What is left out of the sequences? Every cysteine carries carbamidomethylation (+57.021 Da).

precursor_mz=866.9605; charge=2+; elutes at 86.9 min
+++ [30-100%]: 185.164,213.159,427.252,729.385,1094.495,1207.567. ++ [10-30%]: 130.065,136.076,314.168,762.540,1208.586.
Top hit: LVVDVLSYDPETVQR (90%)
Chemical formula: C77H125N19O26
Error: +1.2 ppm
Explained intensity: 76%
Bond coverage: 4 of 14
Assigned peaks: 729.385 y6, 1094.495 y9 +SYD, 213.159 b2 +LV, 427.252 b4 +VD, 185.164 a2, 136.076 immonium Y

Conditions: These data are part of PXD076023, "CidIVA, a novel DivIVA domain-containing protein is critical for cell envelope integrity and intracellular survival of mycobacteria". Experimental condition: organism: Mycobacterium smegmatis; material: cell lysate immunoprecipitate; treatment: anti-FLAG pull-down; time: 12 h growth. The proteins underwent trypsin digestion. These are HCD spectra acquired on orbitrap.